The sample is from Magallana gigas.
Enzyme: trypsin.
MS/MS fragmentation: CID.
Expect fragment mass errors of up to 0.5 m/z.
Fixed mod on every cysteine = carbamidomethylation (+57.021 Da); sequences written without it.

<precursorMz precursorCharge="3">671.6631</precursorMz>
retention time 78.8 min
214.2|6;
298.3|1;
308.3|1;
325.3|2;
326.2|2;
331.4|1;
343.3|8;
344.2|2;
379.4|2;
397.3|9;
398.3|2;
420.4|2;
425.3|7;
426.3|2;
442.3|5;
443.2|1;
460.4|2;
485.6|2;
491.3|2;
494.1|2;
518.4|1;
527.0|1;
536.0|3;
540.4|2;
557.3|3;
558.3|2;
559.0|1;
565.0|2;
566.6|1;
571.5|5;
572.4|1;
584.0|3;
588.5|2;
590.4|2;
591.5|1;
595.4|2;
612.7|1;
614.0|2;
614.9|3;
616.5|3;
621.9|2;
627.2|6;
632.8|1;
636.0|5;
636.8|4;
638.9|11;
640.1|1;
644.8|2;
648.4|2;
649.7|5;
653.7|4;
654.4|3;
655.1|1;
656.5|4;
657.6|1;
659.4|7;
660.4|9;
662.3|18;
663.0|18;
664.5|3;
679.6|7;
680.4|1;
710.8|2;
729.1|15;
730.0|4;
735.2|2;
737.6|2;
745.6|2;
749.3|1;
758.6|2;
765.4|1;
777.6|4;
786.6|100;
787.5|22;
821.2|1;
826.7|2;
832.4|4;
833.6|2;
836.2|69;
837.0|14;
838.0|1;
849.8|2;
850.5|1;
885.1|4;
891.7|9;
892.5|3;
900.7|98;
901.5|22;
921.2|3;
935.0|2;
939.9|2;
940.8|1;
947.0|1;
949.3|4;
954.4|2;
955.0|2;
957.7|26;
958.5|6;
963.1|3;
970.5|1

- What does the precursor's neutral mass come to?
  2011.967 Da; that is (m/z − 1.00728) times 3.

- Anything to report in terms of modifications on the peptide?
  No, nothing to report.

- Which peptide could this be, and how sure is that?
  VNEVDVSEATHSEAVDALK
How sure: secure, 99%
Lower-ranked matches: -

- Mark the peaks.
  y15^2 = 786.6, y17^2 = 900.7, y16^2 = 836.2, y18^2 = 957.7, y14^2 = 729.1, y18^3 = 638.9, y17-H2O^2 = 891.7, b3 = 343.3, y13^2 = 679.6, b2 = 214.2, y12^2 = 636.0, b4 = 442.3, y11^2 = 571.5, b6 = 656.5, y8 = 832.4, y10^2 = 536.0, y6 = 616.5, b5 = 557.3, y8 isotope = 833.6, b3-H2O = 325.3, y7 = 745.6, b6 isotope = 657.6, b4 isotope = 443.2

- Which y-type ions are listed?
  y6, y7, y8, y10, y11, y12, y13, y14, y15, y16, y17 and y18.

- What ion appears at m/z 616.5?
  m/z 616.5 represents y6, namely the last 6 residues (AVDALK), charge 1+.